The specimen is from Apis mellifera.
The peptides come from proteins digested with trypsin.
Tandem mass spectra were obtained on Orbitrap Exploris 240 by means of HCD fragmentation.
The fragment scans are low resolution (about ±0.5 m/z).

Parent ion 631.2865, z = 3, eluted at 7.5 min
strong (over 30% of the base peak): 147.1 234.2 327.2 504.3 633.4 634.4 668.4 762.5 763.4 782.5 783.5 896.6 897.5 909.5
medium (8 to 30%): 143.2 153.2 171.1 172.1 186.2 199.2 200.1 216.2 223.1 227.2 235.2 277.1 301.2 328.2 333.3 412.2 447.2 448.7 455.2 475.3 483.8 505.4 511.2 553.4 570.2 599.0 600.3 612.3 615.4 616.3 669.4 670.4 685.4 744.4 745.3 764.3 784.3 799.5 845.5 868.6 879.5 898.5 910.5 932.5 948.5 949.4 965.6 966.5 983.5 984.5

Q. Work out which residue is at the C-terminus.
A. It is lysine (K).

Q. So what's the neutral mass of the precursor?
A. It is 1890.838 Da, since (m/z − 1.00728) × 3 gives that value.

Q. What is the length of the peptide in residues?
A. It has 17 residues.

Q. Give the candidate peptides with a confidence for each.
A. {"VARPEDNNSM(+15.99)EEGNVSK": "99%"}

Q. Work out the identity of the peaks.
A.
234.2	y2
782.5	b7
762.5	y7
504.3	y5
327.2	b3
668.4	b6
633.4	y6
147.1	y1
763.4	y7+i
909.5	y8
634.4	y6+i
744.4	y7-18
171.1	b2
983.5	b9
553.4	b5
505.4	y5+i
333.3	y3
615.4	y6-18
216.2	y2-18
143.2	a2
669.4	b6+i
910.5	y8+i
984.5	b9+i
965.6	b9-18
455.2	y8^2
448.7	b8^2
153.2	b2-18